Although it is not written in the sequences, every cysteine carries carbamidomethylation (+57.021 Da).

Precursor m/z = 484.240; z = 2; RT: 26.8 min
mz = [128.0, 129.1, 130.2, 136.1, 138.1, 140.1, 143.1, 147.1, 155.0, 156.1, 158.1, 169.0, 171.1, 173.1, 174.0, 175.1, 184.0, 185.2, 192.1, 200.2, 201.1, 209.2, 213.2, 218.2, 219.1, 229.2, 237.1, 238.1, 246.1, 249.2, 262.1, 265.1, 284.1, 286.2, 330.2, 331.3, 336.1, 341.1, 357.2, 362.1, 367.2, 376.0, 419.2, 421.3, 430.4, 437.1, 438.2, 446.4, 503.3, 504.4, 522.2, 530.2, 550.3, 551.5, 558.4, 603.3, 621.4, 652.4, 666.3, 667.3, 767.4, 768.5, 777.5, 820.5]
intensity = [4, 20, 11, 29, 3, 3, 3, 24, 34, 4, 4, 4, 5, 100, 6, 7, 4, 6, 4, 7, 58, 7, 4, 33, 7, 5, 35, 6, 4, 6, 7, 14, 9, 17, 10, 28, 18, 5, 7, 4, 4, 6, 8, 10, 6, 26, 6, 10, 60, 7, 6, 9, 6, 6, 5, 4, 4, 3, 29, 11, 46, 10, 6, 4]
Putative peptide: AETYGDIAK, very high, 99%
Modifications: none; Chemical formula: C42H66N10O16; Matched intensity: 56%; Precursor neutral mass: 966.465 Da; Order taken from the database: A1-E2
Ions assigned: y1 +K = 147.1 | y2 +A = 218.2 | y3 +I = 331.3 | y4 +D = 446.4 | y5 +G = 503.3 | y6 +Y = 666.3 | y7 +T = 767.4 | b2 +AE = 201.1 | b5 +TYG = 522.2 | y1-H2O = 129.1 | y2-H2O = 200.2 | b3-H2O = 284.1 | a2 = 173.1 | imm(Y) = 136.1 | y6 iso1 = 667.3 | y7 iso1 = 768.5

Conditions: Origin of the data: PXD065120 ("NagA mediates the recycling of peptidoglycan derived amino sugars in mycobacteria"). The specimen is from Mycolicibacterium smegmatis. Recorded for this sample: material: whole cells; medium: Middlebrook 7H9; time: mid-exponential phase (OD600 0.8); genotype: wild type. Proteolysis was carried out with trypsin. Which instrument? Orbitrap Fusion. Fragments were measured at unit resolution, so match them within 0.5 m/z.